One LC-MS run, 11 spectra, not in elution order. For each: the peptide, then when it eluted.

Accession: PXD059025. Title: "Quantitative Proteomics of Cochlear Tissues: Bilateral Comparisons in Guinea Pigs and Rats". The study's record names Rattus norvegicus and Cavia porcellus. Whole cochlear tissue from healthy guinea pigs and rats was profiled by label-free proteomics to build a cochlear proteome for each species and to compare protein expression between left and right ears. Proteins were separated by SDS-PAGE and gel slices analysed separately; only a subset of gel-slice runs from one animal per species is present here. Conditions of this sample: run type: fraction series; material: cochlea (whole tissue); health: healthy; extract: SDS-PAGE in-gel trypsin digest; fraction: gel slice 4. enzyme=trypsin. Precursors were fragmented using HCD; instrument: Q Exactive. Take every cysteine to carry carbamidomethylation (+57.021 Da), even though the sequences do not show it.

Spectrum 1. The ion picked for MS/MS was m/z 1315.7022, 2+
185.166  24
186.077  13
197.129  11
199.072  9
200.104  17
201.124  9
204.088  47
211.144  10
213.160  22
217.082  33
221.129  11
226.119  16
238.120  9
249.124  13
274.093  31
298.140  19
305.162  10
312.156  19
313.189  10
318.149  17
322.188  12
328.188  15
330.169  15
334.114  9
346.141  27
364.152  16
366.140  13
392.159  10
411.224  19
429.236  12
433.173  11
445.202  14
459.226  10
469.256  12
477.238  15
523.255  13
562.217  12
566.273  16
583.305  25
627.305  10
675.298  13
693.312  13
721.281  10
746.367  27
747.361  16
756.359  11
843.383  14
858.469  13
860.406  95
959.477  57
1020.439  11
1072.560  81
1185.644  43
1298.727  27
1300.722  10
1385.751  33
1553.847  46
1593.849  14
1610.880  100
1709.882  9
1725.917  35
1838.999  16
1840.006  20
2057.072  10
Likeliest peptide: LVDTFSELDGPASLILVNYNFFR (prob. 90%)
Assignments: y14+ 1610.880, y6+ 860.406, y8+ 1072.560, y7+ 959.477, y13+ 1553.847, y9+ 1185.644, y15+ 1725.917, internal DT 217.082, y11+ 1385.751, internal DTF-H2O 346.141, y10+ 1298.727, y5+ 746.367, y4+ 583.305, a2+ 185.166, b2+ 213.160, y16+ 13C 1840.006, b4-H2O+ 411.224, internal SEL-H2O 312.156, y4-NH3+ 566.273, y16+ 1838.999, internal DTF 364.152, internal GPA 226.119, internal SEL 330.169, b3+ 328.188, internal FSEL 477.238, y14-NH3+ 1593.849, y6-NH3+ 843.383, internal TF 249.124, y2+ 322.188, y3+ 469.256, b4+ 429.236, internal TF-CO 221.129, internal NYN 392.159, y2-NH3+ 305.162, internal SL 201.124, internal DT-H2O 199.072
Recorded at 54.9 min

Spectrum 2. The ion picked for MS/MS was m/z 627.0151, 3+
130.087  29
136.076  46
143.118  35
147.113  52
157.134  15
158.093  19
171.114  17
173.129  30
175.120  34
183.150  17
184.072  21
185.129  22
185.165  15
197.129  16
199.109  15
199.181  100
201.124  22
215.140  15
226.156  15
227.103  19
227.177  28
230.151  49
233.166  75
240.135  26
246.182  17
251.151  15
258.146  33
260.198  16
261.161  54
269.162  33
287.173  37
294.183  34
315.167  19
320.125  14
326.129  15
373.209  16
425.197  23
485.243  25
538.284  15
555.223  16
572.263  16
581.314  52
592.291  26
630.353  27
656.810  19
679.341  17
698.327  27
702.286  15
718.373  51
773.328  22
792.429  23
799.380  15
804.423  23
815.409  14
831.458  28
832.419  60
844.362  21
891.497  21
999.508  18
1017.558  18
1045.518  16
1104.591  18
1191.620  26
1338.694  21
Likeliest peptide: ILGSGIFSSSVLHGMVFK (prob. 99%)
Assignments: a2+ 199.181, y5+ 581.314, y1+ 147.113, y6+ 718.373, y2+ 294.183, internal LGS 258.146, y1-NH3+ 130.087, b2+ 227.177, y7+ 831.458, internal LGS-H2O 240.135, y11+ 1191.620, internal HGMV 425.197, y12+ 1338.694, internal LGSG 315.167, y9+ 1017.558, y10+ 1104.591, y3++ 197.129, internal HGM 326.129
Recorded at 40.9 min

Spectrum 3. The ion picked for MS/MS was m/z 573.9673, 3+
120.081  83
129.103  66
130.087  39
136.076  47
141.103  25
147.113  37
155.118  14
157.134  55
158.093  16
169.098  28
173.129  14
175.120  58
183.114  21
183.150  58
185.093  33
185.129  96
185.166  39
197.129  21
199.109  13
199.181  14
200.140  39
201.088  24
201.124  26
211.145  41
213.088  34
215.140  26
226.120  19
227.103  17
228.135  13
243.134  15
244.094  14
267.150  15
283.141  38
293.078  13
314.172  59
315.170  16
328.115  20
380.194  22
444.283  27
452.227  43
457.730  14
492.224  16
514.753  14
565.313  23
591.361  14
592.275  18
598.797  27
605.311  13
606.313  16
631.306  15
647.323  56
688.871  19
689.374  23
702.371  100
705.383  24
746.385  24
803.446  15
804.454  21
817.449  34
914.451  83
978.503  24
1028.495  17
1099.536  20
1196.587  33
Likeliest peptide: IAELPPANPDHIGGYR (prob. 99%)
Assignments: y6+ 702.371, b2+ 185.129, y8+ 914.451, b3+ 314.172, y1+ 175.120, y12++ 647.323, a2+ 157.134, imm Y 136.076, y4+ 452.227, internal PAN 283.141, y11+ 1196.587, y11++ 598.797, y5+ 565.313, internal PPAN 380.194, y10+ 1099.536, internal PPANPD 592.275, y9+ 1028.495, y1-NH3+ 158.093, y8++ 457.730, y9++ 514.753, internal IGG 228.135
Recorded at 27.7 min

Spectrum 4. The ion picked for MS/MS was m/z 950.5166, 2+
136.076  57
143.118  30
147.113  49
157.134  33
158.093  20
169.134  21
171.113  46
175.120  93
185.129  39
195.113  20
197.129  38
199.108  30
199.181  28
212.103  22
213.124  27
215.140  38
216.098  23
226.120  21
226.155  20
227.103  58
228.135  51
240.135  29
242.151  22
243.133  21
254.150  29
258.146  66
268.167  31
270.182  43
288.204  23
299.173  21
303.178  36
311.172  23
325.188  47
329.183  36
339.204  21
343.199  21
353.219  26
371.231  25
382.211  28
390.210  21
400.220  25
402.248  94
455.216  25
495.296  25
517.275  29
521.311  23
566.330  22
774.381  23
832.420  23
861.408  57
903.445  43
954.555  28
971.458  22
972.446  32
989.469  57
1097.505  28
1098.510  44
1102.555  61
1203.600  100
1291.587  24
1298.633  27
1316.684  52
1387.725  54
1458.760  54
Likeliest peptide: ALTGVAALTIQSQEDNLR (prob. 99%)
Assignments: y10+ 1203.600, y3+ 402.248, y1+ 175.120, internal TGV 258.146, y9+ 1102.555, y7+ 861.408, y8+ 989.469, y13+ 1458.760, y12+ 1387.725, y11+ 1316.684, internal NL 228.135, b4-H2O+ 325.188, internal VA 171.113, b2+ 185.129, internal LT-H2O 197.129, internal LT 215.140, internal IQS 329.183, a2+ 157.134, y8-NH3+ 972.446, b3-H2O+ 268.167, internal VA-CO 143.118, internal TGV-H2O 240.135, y4+ 517.275, internal LTGV 371.231, b6-H2O+ 495.296, internal QS 216.098, internal IQS-H2O 311.172, y6+ 774.381, y2+ 288.204, internal IQ 242.151, b7-H2O+ 566.330, y8-H2O+ 971.458, internal GVAA 299.173, b4+ 343.199, y1-NH3+ 158.093
Recorded at 33.9 min

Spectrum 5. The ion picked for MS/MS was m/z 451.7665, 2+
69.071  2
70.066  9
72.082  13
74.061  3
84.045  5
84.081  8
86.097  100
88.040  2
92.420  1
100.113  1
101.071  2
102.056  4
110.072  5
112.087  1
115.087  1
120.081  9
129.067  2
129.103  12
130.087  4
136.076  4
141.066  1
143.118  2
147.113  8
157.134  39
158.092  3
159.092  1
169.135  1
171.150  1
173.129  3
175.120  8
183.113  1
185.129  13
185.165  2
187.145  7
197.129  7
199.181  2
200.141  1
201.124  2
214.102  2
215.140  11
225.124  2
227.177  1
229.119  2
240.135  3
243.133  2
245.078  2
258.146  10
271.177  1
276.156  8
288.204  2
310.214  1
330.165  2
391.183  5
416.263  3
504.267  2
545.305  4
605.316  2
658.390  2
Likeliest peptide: ALLTIDEK (prob. 99%)
Assignments: imm L/I 86.097, a2+ 157.134, b2+ 185.129, y1-H2O+ 129.103, internal LT 215.140, y2-H2O+ 258.146, y2+ 276.156, imm K-NH3 84.081, y1+ 147.113, internal LT-CO 187.145, internal LT-H2O 197.129, y3+ 391.183, imm E-H2O 84.045, y1-NH3+ 130.087, imm E 102.056, imm T 74.061, internal LL-CO 199.181, internal TID 330.165, internal ID-CO 201.124, y5+ 605.316, y4+ 504.267, internal ID 229.119, internal DE 245.078, imm D 88.040, internal LL 227.177
Recorded at 26.1 min

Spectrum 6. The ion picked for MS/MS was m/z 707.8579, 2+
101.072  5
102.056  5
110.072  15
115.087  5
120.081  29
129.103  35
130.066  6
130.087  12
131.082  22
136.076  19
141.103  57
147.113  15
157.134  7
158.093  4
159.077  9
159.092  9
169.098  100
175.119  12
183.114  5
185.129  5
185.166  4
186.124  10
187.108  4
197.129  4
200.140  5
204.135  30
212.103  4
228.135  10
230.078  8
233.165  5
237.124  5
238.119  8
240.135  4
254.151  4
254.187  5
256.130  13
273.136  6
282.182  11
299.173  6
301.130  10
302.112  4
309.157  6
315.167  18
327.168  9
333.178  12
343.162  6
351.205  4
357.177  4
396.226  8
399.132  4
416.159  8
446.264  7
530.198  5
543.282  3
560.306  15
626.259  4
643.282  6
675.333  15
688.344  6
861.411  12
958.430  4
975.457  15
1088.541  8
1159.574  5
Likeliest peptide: SAPAINWDNLEGK (prob. 99%)
Assignments: y1-H2O+ 129.103, y2+ 204.135, a2+ 131.082, y3-H2O+ 315.167, y8+ 975.457, y6+ 675.333, y1+ 147.113, y5+ 560.306, b3+ 256.130, y7+ 861.411, y1-NH3+ 130.087, y3+ 333.178, internal PAI 282.182, a3+ 228.135, y2-H2O+ 186.124, imm W 159.092, b4+ 327.168, b2+ 159.077, internal PAIN 396.226, internal NWD 416.159, b3-H2O+ 238.119, y9+ 1088.541, y4+ 446.264, a4+ 299.173, b4-H2O+ 309.157, internal DNL 343.162, y10+ 1159.574, internal NWDN 530.198, imm E 102.056, y8-NH3+ 958.430, y2-NH3+ 187.108, internal APA 240.135, internal NLE 357.177, y5-NH3+ 543.282
Recorded at 31.6 min

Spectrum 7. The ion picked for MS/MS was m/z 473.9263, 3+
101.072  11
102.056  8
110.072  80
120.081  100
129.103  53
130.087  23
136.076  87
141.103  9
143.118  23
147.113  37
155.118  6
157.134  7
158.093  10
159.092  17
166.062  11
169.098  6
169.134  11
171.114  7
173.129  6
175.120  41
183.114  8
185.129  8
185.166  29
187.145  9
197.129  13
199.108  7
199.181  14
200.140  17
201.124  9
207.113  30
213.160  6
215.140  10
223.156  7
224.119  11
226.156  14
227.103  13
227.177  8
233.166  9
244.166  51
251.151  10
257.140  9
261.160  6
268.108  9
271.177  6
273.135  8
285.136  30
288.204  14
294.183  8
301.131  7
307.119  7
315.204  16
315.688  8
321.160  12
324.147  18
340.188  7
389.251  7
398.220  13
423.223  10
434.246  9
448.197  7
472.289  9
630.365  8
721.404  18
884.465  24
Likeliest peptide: LVWHYGFQTLR (prob. 99%)
Assignments: imm F 120.081, imm Y 136.076, imm H 110.072, y1+ 175.120, a2+ 185.166, y7+ 884.465, y6+ 721.404, imm W 159.092, y2+ 288.204, imm Q 101.072, y1-NH3+ 158.093, y3+ 389.251, y2-NH3+ 271.177, b2+ 213.160
Recorded at 32.8 min

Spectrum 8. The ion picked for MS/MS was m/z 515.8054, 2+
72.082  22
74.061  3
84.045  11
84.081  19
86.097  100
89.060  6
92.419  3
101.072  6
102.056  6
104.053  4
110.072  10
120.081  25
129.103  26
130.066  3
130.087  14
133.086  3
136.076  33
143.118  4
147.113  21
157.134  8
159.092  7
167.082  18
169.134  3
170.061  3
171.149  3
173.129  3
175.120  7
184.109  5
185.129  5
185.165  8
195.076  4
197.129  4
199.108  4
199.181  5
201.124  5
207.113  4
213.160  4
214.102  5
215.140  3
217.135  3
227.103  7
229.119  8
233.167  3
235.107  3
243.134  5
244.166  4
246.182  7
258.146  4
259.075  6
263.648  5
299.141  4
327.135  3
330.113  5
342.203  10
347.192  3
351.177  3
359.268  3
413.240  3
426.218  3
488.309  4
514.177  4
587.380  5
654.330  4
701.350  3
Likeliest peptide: QMALVELVK (prob. 99%)
Assignments: imm L/I 86.097, y1-H2O+ 129.103, imm V 72.082, y1+ 147.113, imm K-NH3 84.081, y1-NH3+ 130.087, imm E-H2O 84.045, internal LVE 342.203, y2+ 246.182, a1+ 101.072, imm E 102.056, y5+ 587.380, b6-H2O+ 654.330, y4+ 488.309, imm M 104.053, y3+ 359.268, b4-H2O+ 426.218, internal ALVE 413.240
Recorded at 45.2 min

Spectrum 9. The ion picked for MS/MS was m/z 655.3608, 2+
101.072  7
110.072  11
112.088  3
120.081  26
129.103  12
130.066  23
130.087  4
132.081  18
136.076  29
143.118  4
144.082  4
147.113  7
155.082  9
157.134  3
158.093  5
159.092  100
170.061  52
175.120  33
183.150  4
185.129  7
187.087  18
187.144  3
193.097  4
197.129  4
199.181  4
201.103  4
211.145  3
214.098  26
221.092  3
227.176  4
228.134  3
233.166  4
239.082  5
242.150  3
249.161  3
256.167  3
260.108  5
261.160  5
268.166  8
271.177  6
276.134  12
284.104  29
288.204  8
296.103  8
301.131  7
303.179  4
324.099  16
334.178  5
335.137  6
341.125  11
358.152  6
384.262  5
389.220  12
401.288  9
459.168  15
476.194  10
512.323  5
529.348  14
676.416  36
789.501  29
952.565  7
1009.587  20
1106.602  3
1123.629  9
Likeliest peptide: WNGYLFQLLR (prob. 99%)
Assignments: imm W 159.092, y5+ 676.416, y1+ 175.120, y6+ 789.501, imm Y 136.076, b2-NH3+ 284.104, imm F 120.081, y8+ 1009.587, y4+ 529.348, internal LFQ 389.220, internal FQ 276.134, b3-NH3+ 341.125, y9+ 1123.629, y3+ 401.288, y2+ 288.204, y7+ 952.565, imm Q 101.072, b2+ 301.131, y2-NH3+ 271.177, internal NGY 335.137, b3+ 358.152, y1-NH3+ 158.093, y3-NH3+ 384.262, internal LF 261.160, internal GYL 334.178, y4-NH3+ 512.323, internal LL-CO 199.181, internal LF-CO 233.166, internal LL 227.176, internal GY-CO 193.097, internal GY 221.092, internal QL 242.150, y9-NH3+ 1106.602, imm R-NH3 112.088
Recorded at 43.0 min

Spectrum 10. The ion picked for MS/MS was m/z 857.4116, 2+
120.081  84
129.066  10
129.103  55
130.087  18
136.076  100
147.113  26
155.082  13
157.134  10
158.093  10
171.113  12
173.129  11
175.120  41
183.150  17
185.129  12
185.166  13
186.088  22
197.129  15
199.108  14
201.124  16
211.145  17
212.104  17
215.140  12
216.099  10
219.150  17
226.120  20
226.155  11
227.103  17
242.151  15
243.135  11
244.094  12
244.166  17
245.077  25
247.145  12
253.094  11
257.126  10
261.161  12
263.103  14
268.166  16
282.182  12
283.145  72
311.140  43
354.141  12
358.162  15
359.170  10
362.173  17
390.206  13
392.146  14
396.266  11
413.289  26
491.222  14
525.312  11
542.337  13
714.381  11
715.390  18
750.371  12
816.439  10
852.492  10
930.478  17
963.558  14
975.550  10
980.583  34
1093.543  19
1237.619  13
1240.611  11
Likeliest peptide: YFYFYNTGLQNQR (prob. 99%)
Assignments: imm Y 136.076, imm F 120.081, a2+ 283.145, b2+ 311.140, y1+ 175.120, y9+ 1093.543, y6+ 715.390, y8+ 930.478, y10+ 1240.611, y7+ 816.439, y1-NH3+ 158.093
Recorded at 33.2 min

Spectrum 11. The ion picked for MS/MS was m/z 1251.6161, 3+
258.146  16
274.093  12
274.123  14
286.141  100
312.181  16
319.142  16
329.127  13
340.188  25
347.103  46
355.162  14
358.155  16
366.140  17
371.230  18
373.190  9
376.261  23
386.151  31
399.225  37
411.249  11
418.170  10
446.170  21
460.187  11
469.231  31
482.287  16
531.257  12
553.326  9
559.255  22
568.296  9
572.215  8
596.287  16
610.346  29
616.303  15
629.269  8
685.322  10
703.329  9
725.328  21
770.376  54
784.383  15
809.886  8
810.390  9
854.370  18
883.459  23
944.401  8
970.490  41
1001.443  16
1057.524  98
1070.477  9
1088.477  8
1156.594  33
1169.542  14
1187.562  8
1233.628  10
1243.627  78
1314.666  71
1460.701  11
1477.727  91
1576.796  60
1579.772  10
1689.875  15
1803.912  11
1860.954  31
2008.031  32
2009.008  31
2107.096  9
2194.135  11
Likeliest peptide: ADVLCPAGCPLEEFSVFGNIVYASVSSICGAAVHR (prob. 99%)
Assignments: b3+ 286.141, y10+ 1057.524, y14+ 1477.727, y12+ 1243.627, y13+ 1314.666, y15+ 1576.796, y7+ 770.376, y9+ 970.490, b4+ 399.225, y11+ 1156.594, y19+ 2008.031, internal CPAG 386.151, internal PLEE 469.231, y18+ 1860.954, y6+ 610.346, internal PLE 340.188, y8+ 883.459, b5+ 559.255, a4+ 371.230, internal FGN 319.142, internal PAGCPL 596.287, y2+ 312.181, a3+ 258.146, y4+ 482.287, y16+ 1689.875, internal PLEEF 616.303, internal LC 274.123, internal CPA 329.127, y17+ 1803.912, y21+ 2194.135, y3+ 411.249, y14-NH3+ 1460.701, internal VLC 373.190, internal PLEEFS 703.329, y5+ 553.326, y20+ 2107.096, b9+ 944.401
Recorded at 61.2 min